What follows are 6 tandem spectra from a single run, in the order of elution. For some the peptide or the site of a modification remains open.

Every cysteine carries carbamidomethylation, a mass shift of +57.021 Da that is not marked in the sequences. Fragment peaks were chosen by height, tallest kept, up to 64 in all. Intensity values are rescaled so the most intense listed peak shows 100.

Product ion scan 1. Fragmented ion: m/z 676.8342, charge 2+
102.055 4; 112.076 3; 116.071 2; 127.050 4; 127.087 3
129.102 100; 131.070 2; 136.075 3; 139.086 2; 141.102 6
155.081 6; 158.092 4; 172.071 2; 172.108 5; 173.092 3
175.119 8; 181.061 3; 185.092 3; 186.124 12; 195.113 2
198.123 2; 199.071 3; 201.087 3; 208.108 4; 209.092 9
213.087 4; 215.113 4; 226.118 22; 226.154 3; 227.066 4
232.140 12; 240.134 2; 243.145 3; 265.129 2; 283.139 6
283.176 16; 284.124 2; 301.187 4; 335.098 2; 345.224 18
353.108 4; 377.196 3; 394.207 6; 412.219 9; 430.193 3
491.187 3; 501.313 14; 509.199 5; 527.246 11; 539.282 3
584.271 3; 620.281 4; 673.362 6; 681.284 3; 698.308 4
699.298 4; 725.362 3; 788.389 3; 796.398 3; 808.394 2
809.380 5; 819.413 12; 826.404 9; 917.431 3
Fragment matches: none
Best candidate: no reliable match

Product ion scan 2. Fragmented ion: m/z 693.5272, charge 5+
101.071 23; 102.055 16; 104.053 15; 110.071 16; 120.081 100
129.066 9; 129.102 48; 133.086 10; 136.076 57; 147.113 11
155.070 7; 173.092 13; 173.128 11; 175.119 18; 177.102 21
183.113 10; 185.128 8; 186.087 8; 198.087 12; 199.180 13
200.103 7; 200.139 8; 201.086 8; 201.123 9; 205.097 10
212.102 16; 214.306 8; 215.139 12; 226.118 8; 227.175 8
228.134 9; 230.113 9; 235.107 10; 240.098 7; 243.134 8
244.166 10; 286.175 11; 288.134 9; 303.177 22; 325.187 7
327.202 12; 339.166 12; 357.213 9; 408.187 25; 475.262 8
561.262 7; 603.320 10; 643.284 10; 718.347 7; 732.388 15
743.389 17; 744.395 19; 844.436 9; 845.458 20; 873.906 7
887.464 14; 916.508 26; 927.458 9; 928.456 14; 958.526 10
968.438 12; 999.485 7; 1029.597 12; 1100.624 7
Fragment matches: 175.119 -> y1, 475.262 -> y4, 603.320 -> y5, 718.347 -> y6, 968.438 -> y8, 643.284 -> y11^2, 325.187 -> internal PNL, 101.071 -> Imm-Q, 102.055 -> Imm-E, 104.053 -> Imm-M, 120.081 -> Imm-F, 136.076 -> Imm-Y
Best candidate: KRPNLFASDMQSLLENAEMSTESYDQGKDR via the M+3 peak
P(correct): 30%
Next best: KRPN[+0.9840]LFASDMQSLLENAEMSTESYDQGKDR via the M+2 peak (15%); KRPNLFASDMQSLLEN[+0.9840]AEMSTESYDQGKDR via the M+2 peak (10%)
Either deamidation, or the instrument picked a heavier isotope.

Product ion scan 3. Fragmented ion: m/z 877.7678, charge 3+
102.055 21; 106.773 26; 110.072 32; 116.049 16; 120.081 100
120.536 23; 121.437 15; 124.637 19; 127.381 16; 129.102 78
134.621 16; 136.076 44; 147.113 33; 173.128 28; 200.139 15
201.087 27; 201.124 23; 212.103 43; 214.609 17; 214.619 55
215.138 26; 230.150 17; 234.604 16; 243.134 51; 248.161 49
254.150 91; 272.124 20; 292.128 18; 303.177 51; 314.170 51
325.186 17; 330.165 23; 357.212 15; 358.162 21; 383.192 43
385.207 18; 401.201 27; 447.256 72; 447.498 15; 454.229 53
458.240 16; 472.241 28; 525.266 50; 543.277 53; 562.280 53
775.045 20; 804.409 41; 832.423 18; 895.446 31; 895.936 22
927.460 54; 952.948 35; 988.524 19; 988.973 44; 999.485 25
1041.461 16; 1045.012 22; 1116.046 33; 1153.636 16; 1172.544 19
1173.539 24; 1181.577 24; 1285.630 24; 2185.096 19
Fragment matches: 147.113 -> y1, 248.161 -> y2, 447.256 -> y4, 562.280 -> y5, 804.409 -> y6, 988.524 -> y8, 895.446 -> y15^2, 952.948 -> y16^2, 1045.012 -> y18^2, 1116.046 -> y20^2, 401.201 -> b4, 472.241 -> b5, 543.277 -> b6, 129.102 -> y1-H2O, 230.150 -> y2-H2O, 254.150 -> b3-H2O, 383.192 -> b4-H2O, 454.229 -> b5-H2O, 525.266 -> b6-H2O, 272.124 -> internal EAA, 314.170 -> internal LEA, 330.165 -> internal SLE, 385.207 -> internal LEAA, 102.055 -> Imm-E
Best candidate: ASLEAAIADAEQRGEMAIK[+114.0317]DAQTK
P(correct): 40%
Next best: none

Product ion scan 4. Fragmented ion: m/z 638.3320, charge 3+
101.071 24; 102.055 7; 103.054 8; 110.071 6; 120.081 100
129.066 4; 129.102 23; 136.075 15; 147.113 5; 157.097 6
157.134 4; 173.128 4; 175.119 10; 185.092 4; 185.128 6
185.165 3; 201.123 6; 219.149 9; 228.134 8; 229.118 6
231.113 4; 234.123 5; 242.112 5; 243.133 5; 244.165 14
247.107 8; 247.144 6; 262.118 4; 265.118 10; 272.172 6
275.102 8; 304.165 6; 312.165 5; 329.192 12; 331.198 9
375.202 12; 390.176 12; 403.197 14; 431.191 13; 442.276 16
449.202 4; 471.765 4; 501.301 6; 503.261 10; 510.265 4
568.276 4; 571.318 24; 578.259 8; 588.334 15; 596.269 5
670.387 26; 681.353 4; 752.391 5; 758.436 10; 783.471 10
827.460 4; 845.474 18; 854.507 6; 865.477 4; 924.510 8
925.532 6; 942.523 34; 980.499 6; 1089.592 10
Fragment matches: 147.113 -> y1, 244.165 -> y2, 331.198 -> y3, 501.301 -> y5, 588.334 -> y6, 758.436 -> y8, 845.474 -> y9, 942.523 -> y10, 471.765 -> y10^2, 1089.592 -> y11, 449.202 -> b4, 596.269 -> b5, 129.102 -> y1-H2O, 157.097 -> y3-H2O^2, 827.460 -> y9-H2O, 924.510 -> y10-H2O, 275.102 -> b2-H2O, 431.191 -> b4-H2O, 578.259 -> b5-H2O, 102.055 -> a1, 265.118 -> a2, 568.276 -> a5, 173.128 -> internal LS-CO, 185.092 -> internal PS, 201.123 -> internal LS, 219.149 -> internal VF-CO, 228.134 -> internal VQ, 242.112 -> internal PSG, 247.144 -> internal VF, 304.165 -> internal GVF, 375.202 -> internal FVQ, 101.071 -> Imm-Q, 120.081 -> Imm-F, 136.075 -> Imm-Y
Best candidate: EYGVFVQFPSGLSGLSPK via the M+1 peak
P(correct): 98%
Next best: none
Molecular formula: C90H134N20O26 | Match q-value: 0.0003

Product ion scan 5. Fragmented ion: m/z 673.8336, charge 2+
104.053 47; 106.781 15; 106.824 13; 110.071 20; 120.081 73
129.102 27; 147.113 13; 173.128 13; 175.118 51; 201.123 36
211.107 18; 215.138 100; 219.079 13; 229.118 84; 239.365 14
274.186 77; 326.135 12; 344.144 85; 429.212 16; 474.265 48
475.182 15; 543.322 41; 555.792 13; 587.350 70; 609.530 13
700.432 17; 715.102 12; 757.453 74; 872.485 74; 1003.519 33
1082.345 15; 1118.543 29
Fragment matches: 175.118 -> y1, 274.186 -> y2, 474.265 -> y4, 587.350 -> y5, 700.432 -> y6, 757.453 -> y7, 872.485 -> y8, 1003.519 -> y9, 1118.543 -> y10, 229.118 -> b2, 344.144 -> b3, 475.182 -> b4, 211.107 -> b2-H2O, 326.135 -> b3-H2O, 201.123 -> a2, 104.053 -> Imm-M
Best candidate: [+27.9949]-SLDMDGIIAEVR
P(correct): 80%
Next best: S[+27.9949]LDMDGIIAEVR (5%)
Too few site-determining ions to place the modification firmly.

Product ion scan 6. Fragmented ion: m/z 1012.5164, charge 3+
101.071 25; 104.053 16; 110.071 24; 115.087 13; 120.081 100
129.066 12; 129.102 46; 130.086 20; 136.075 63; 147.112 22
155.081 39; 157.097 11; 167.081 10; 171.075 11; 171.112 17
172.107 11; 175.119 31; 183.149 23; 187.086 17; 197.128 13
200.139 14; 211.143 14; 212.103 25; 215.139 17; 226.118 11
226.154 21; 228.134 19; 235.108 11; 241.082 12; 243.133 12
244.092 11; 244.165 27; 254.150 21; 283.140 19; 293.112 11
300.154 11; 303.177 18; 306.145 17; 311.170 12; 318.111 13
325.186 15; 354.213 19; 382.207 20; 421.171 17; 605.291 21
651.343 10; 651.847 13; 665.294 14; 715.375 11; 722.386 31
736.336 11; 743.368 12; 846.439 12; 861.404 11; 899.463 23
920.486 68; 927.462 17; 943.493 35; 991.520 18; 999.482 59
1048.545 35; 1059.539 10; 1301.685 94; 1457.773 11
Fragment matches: 147.112 -> y1, 244.165 -> y2, 722.386 -> y6, 920.486 -> y8, 991.520 -> y9, 1048.545 -> y10, 1301.685 -> y13, 651.343 -> y13^2, 1457.773 -> y15, 318.111 -> b3, 665.294 -> b6, 736.336 -> b7, 129.102 -> y1-H2O, 130.086 -> y1-NH3, 226.154 -> y2-H2O, 226.118 -> internal AGP, 228.134 -> internal VGA, 254.150 -> internal GVP, 283.140 -> internal GAGP, 306.145 -> internal AYA, 311.170 -> internal GVPG, 325.186 -> internal VGAP, 382.207 -> internal PGVGA, 421.171 -> internal DAYA, 104.053 -> Imm-M, 120.081 -> Imm-F, 136.075 -> Imm-Y, 651.847 -> y13^2+i
Best candidate: MDAYALAPYSGAGPLVGVPGVGAPTPFSFPK via the M+1 peak
P(correct): 90%
Next best: none
Molecular formula: C143H212N32O39S | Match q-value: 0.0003

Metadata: This sample is of Mus musculus origin. Recorded for this sample: strain: Fh1-/- clone 1 cell line; material: cells; genotype: Fh1 knockout; time: 48 hours culture; extract: RIME immunoprecipitation, on-bead tryptic digest. Proteolytic enzyme: trypsin. Acquired on Q Exactive HF with HCD.